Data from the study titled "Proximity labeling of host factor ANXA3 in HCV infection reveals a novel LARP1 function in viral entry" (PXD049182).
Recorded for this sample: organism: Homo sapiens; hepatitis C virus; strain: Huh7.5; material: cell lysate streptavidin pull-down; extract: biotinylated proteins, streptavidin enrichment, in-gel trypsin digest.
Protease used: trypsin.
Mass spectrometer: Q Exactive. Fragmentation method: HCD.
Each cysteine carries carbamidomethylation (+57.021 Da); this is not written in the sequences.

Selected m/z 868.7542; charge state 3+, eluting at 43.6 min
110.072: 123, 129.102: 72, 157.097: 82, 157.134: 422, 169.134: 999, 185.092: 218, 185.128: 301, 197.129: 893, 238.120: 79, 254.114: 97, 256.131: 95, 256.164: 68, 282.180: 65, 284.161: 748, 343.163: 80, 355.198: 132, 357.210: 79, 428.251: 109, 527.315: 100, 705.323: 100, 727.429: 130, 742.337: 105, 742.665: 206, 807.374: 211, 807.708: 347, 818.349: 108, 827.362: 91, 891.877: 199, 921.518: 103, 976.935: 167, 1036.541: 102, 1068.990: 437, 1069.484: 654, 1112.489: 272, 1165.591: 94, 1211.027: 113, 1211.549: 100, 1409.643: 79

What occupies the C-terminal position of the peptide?
Residue: arginine (R).

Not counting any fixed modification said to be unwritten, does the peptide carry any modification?
Yes; a heavy SILAC label on R25.

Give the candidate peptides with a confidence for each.
1) AIPVSPSAVEEDEDEDGHTVVATAR(+10.01)	firm

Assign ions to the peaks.
256.16 y2; 357.21 y3; 428.25 y4; 527.32 y5; 727.43 y7; 921.52 y9; 1036.54 y10; 1165.59 y11; 1409.64 y13; 705.32 y13++; 827.36 y15++; 891.88 y16++; 976.94 y18++; 1068.99 y20++; 1112.49 y21++; 807.37 y23+++; 185.13 b2; 282.18 b3; 818.35 y15-H2O++; 157.13 a2; 284.16 internal-PVS; 355.20 internal-PSAV; 110.07 immonium H; 807.71 y23+++ iso1; 1069.48 y20++ iso1